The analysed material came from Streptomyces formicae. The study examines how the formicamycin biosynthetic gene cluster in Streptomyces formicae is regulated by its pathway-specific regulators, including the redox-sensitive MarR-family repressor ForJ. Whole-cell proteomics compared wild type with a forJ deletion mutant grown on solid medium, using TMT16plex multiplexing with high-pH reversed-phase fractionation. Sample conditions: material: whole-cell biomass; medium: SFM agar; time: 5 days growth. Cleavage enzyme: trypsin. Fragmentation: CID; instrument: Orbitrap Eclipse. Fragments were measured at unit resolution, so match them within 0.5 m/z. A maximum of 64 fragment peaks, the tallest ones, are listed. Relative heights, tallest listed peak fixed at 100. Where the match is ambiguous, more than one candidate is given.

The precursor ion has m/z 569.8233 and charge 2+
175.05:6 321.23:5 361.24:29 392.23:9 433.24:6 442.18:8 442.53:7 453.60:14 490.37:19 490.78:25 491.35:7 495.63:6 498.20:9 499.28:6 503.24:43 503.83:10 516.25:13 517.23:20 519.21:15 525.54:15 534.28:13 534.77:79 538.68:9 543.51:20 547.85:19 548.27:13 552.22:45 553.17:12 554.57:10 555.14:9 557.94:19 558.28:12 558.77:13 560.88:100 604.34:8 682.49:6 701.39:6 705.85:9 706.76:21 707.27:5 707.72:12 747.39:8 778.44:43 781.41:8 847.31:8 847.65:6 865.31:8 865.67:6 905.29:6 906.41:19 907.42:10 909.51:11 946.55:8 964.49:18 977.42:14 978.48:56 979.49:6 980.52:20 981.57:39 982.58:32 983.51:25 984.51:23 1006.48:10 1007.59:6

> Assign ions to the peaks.
175.05 y1+, 361.24 y3+, 490.37 y4+, 747.39 y7+, 392.23 b1+, 778.44 b5+, 865.31 b6+, 964.49 b7+, 847.31 b6-H2O+, 946.55 b7-H2O+, 560.88 prec-H2O++

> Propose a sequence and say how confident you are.
- (tmtpro)-SVTGESVR (99%)

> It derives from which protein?
UDP-glucose 4-epimerase (KY5_0697c, A0A291Q2J6), residues 75 to 82.

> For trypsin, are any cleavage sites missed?
There are none.

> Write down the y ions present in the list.
y1, y3, y4 and y7.